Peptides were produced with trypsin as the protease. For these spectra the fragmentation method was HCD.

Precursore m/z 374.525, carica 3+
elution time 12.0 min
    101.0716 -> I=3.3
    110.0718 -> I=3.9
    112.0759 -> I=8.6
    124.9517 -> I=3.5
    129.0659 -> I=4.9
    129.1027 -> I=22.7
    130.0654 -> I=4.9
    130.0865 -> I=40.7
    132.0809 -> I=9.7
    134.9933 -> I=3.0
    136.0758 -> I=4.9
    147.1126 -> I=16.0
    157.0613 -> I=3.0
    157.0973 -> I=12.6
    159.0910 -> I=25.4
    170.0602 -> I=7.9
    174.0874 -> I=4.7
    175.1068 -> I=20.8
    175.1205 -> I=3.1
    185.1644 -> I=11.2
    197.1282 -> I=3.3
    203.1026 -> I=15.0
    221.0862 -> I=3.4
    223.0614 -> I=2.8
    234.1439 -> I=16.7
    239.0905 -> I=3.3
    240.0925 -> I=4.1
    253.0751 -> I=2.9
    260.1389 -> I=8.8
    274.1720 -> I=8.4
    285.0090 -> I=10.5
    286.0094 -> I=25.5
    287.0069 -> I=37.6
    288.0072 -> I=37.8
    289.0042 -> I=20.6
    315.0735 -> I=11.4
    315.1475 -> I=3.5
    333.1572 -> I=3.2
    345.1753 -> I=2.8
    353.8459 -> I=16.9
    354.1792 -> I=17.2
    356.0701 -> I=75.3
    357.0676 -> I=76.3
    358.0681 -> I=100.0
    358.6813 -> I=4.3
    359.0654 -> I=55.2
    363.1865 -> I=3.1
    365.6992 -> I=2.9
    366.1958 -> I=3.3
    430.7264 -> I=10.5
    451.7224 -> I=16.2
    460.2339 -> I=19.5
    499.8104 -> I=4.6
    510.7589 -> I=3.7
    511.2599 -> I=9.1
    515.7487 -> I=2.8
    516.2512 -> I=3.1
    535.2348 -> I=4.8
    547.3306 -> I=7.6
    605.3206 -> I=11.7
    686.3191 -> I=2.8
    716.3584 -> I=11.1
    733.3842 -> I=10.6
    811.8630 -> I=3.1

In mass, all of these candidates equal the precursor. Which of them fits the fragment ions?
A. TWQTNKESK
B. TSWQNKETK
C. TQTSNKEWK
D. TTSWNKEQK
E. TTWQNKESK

Answer: E
b and y ions matched to peaks: 5 for A, 2 for B, 2 for C, 4 for D and 8 for E.

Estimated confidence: very strong, 99%
Identified fragments:
m/z 101.0716: imm Q
m/z 129.1027: y1-H2O
m/z 130.0865: y1-NH3
m/z 147.1126: y1
m/z 159.0910: imm W
m/z 175.1068: a2
m/z 203.1026: b2
m/z 234.1439: y2
m/z 345.1753: y3-H2O
m/z 358.6813: y6-NH3 2+
m/z 363.1865: y3
m/z 451.7224: y7-NH3 2+
m/z 460.2339: y7 2+
m/z 510.7589: y8 2+
m/z 605.3206: y5
m/z 716.3584: y6-NH3
m/z 733.3842: y6